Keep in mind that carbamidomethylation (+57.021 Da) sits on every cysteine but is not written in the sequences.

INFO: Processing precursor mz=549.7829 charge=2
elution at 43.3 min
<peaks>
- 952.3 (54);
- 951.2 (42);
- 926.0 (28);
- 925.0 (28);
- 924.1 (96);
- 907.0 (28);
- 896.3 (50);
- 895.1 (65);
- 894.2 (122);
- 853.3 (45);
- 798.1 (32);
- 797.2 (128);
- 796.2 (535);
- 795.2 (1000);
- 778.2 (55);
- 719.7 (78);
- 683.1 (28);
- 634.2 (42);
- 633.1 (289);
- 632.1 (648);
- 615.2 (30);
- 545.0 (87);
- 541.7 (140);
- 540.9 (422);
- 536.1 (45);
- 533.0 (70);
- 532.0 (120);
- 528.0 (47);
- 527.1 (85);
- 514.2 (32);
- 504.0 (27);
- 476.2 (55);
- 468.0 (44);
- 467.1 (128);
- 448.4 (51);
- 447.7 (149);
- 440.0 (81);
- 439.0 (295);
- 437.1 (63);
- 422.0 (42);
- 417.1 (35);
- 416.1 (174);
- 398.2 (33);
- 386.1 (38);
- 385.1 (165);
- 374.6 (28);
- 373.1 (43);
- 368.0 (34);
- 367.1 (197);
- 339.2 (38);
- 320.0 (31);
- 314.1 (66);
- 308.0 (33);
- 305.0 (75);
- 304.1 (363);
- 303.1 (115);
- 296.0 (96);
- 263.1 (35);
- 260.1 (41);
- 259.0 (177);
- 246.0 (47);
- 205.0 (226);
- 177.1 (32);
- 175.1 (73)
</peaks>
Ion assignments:
| m/z | ion |
|---|---|
| 303.1 | y2 |
| 416.1 | y3 |
| 545.0 | y4 |
| 632.1 | y5 |
| 795.2 | y6 |
| 894.2 | y7 |
| 447.7 | y7 2+ |
| 951.2 | y8 |
| 205.0 | b2 |
| 304.1 | b3 |
| 467.1 | b4 |
| 683.1 | b6 |
| 924.1 | b8 |
| 527.1 | y4-H2O |
| 615.2 | y5-NH3 |
| 536.1 | b5-H2O |
| 540.9 | prec-H2O 2+ |
| 417.1 | y3 M+1 |
| 468.0 | b4 M+1 |
| 633.1 | y5 M+1 |
| 895.1 | y7 M+1 |
| 925.0 | b8 M+1 |
Peptide call: FGVYSELQR (99%)
Mods: none; Formula: C50H75N13O15; Calculated mass: 1097.5506 Da; Mass error: +0.6 ppm; Explained intensity: 56%; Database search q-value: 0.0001; Precursor neutral mass: 1097.551 Da

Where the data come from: Protease for the digest: trypsin. Fragmentation type: CID. Fragment m/z values are accurate only to about 0.5.